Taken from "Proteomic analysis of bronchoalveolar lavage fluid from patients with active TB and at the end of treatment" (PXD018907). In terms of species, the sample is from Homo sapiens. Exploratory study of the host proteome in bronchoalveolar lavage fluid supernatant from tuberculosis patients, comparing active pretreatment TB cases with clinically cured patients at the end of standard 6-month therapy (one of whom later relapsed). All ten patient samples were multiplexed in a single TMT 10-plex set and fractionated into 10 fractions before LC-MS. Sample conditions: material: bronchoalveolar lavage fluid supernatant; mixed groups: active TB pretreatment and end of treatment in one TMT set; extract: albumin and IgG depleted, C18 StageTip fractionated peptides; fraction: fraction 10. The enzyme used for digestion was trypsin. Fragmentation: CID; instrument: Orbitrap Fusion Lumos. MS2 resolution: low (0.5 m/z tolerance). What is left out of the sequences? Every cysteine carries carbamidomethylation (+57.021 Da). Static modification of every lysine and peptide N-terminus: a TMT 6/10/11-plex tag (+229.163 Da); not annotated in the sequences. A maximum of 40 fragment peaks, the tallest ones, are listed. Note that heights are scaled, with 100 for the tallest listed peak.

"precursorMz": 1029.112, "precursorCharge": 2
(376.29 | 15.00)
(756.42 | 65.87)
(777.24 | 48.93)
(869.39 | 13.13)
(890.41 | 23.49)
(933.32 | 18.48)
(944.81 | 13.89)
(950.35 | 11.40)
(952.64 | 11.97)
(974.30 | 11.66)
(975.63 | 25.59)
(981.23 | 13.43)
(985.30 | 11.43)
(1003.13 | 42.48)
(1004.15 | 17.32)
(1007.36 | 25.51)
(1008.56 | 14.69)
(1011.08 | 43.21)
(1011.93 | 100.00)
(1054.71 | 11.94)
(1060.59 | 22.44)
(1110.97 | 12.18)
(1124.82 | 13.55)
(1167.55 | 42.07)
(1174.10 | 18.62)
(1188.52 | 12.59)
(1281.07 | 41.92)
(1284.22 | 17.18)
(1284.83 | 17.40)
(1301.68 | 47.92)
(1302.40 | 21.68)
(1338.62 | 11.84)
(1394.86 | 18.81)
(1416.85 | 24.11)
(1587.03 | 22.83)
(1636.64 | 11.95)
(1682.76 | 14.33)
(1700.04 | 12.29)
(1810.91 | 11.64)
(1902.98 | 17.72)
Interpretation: QLGLDQGILLNWTK (0.99)
PTMs: only the fixed ones
Matched intensity: 37%
Bonds covered: 9 of 13
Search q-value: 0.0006
Protein match: Hexokinase-3 (HK3, P52790)
Species: Homo sapiens
What each peak is:
(376.29 | 15.00) <y1+>
(756.42 | 65.87) <b5+>
(777.24 | 48.93) <y4+>
(869.39 | 13.13) <?>
(890.41 | 23.49) <y5+>
(933.32 | 18.48) <?>
(944.81 | 13.89) <?>
(950.35 | 11.40) <?>
(952.64 | 11.97) <?>
(974.30 | 11.66) <?>
(975.63 | 25.59) <?>
(981.23 | 13.43) <?>
(985.30 | 11.43) <?>
(1003.13 | 42.48) <?>
(1004.15 | 17.32) <?>
(1007.36 | 25.51) <?>
(1008.56 | 14.69) <?>
(1011.08 | 43.21) <?>
(1011.93 | 100.00) <?>
(1054.71 | 11.94) <b8+>
(1060.59 | 22.44) <?>
(1110.97 | 12.18) <?>
(1124.82 | 13.55) <?>
(1167.55 | 42.07) <b9+>
(1174.10 | 18.62) <?>
(1188.52 | 12.59) <?>
(1281.07 | 41.92) <?>
(1284.22 | 17.18) <?>
(1284.83 | 17.40) <y9-NH3+>
(1301.68 | 47.92) <y9+>
(1302.40 | 21.68) <?>
(1338.62 | 11.84) <?>
(1394.86 | 18.81) <b11+>
(1416.85 | 24.11) <y10+>
(1587.03 | 22.83) <y12+>
(1636.64 | 11.95) <?>
(1682.76 | 14.33) <?>
(1700.04 | 12.29) <y13+>
(1810.91 | 11.64) <?>
(1902.98 | 17.72) <?>